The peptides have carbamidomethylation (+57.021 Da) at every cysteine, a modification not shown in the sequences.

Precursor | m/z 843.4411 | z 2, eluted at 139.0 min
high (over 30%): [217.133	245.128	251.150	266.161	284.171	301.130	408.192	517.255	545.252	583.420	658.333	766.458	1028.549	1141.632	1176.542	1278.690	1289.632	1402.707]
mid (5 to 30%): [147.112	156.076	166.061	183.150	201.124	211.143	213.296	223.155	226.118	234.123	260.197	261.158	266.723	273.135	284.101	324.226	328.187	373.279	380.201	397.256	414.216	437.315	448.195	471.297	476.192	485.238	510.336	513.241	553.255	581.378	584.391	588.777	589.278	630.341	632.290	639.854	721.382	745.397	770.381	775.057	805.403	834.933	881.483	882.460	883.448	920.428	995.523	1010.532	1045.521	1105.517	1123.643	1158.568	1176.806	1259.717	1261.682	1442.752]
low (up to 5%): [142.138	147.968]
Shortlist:
1) PFYHLFDGQALLHK - firm, 99%
Mass error: -2.9 ppm | Matched intensity: 77% | Backbone bonds with an ion: 11 of 13 | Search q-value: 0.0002 | From protein: Retinoid isomerohydrolase (RPE65, Q16518) | Residues: 56-69 | Taxon: Homo sapiens
Assigned peaks: 147.11 y1+; 217.13 a2+; 223.16 int. HL-CO; 245.13 b2+; 251.15 int. HL; 261.16 int. LF; 266.16 y2-H2O+; 273.14 int. YH-CO; 284.17 y2+; 301.13 int. YH; 380.20 a3+; 397.26 y3+; 408.19 b3+; 414.22 int. YHL; 448.20 int. FYH; 510.34 y4+; 513.24 int. HLFD; 517.26 a4+; 545.25 b4+; 553.26 b9++; 581.38 y5+; 588.78 b10++; 589.28 b10++ isotope; 630.34 a5+; 639.85 y11++; 658.33 b5+; 721.38 y12++; 766.46 y7+; 770.38 b13++; 805.40 b6+; 834.93 p-NH3++; 881.48 y8+; 920.43 b7+; 1010.53 y9-H2O+; 1028.55 y9+; 1105.52 b9+; 1141.63 y10+; 1176.54 b10+; 1261.68 y11-NH3+; 1278.69 y11+; 1289.63 b11+; 1402.71 b12+

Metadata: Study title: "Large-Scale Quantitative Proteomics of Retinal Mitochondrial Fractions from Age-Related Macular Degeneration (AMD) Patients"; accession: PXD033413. Sample organism: Homo sapiens. Experimental condition: material: retinal pigment epithelium, organelle-enriched fraction; clinical group: early AMD (Minnesota Grading System stage 2). Protease used: trypsin. Acquired on Orbitrap Fusion Lumos.